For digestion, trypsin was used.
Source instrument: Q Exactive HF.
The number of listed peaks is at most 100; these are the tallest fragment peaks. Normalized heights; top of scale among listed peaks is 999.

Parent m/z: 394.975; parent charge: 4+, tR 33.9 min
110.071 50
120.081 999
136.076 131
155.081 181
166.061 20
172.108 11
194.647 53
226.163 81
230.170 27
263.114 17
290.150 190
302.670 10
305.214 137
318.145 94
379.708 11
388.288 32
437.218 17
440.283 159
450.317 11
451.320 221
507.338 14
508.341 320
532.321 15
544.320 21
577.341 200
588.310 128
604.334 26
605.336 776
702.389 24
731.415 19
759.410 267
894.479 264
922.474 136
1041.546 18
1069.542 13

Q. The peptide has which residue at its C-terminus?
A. Lysine, K.

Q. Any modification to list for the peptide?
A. Yes. To report: a TMTpro tag on the N-terminus and a TMTpro tag on K8.

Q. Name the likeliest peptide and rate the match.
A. [+304.2071]-YHPGYFGK[+304.2071]
Estimated confidence: secure, 99%

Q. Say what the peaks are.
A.
  451.320 y1 +K[+304.2071]
  226.163 y1²⁺
  508.341 y2 +G
  605.336 b2 +[+304.2071]-YH
  702.389 b3 +P
  759.410 b4 +G
  922.474 b5 +Y
  1069.542 b6 +F
  440.283 a1
  577.341 a2
  731.415 a4
  894.479 a5
  1041.546 a6
  155.081 int PG
  318.145 int PGY
  110.071 immonium H
  120.081 immonium F
  136.076 immonium Y
  305.214 intact tag

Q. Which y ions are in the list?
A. y1 and y2.